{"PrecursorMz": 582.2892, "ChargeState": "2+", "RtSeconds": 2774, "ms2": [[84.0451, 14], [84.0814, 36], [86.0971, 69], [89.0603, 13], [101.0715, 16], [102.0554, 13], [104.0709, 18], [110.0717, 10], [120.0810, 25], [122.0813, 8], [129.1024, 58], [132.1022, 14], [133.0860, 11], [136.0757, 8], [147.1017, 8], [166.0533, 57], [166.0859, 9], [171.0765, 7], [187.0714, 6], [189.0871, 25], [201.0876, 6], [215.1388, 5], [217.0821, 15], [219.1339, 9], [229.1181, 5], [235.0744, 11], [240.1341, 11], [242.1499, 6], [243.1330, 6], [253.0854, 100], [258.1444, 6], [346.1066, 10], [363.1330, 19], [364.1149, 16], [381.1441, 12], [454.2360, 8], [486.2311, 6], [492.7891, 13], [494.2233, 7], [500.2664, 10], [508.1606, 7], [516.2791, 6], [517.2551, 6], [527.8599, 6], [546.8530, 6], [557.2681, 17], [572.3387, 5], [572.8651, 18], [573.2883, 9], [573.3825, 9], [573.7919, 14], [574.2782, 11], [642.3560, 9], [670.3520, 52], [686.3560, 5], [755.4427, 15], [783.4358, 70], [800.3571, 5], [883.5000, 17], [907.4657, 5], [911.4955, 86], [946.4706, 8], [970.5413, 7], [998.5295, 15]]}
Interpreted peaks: 166.0533 is y1, 253.0854 is y2, 381.1441 is y3, 494.2233 is y4, 486.2311 is b4, 557.2681 is b5, 670.3520 is b6, 783.4358 is b7, 911.4955 is b8, 998.5295 is b9, 189.0871 is y2-CH4SO, 235.0744 is y2-H2O, 363.1330 is y3-H2O, 364.1149 is y3-NH3, 642.3560 is a6, 755.4427 is a7, 883.5000 is a8, 573.2883 is p-H2O²⁺, 201.0876 is internal EA, 242.1499 is internal LQ, 84.0451 is imm. E-H2O, 86.0971 is imm. L/I, 101.0715 is imm. Q, 102.0554 is imm. E
Peptide matches:
- REAEALLQSM(ox) (confidence 0.99)
Modifications: oxidation on M10
Chemical formula: C47H82N14O18S
Calculated mass: 1162.5652 Da
Error: -1.2 ppm
Bonds covered: 6 of 9
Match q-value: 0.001
Protein match: Cytoplasmic dynein 1 intermediate chain 2 (DYNC1I2, Q13409)
Position in protein: 58-67
Order taken from the database: R1-E4

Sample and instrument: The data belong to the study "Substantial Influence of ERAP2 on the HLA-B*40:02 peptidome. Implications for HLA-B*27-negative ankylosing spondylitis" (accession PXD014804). Sample origin: Homo sapiens. The sample: strain: HMy2.C1R transfected with HLA-B*40:02; material: B lymphoblastoid cells; extract: HLA class I-bound peptides (W6/32 immunoaffinity, acid elution). No protease was used to prepare these peptides. Instrument: Q Exactive; fragmentation: HCD.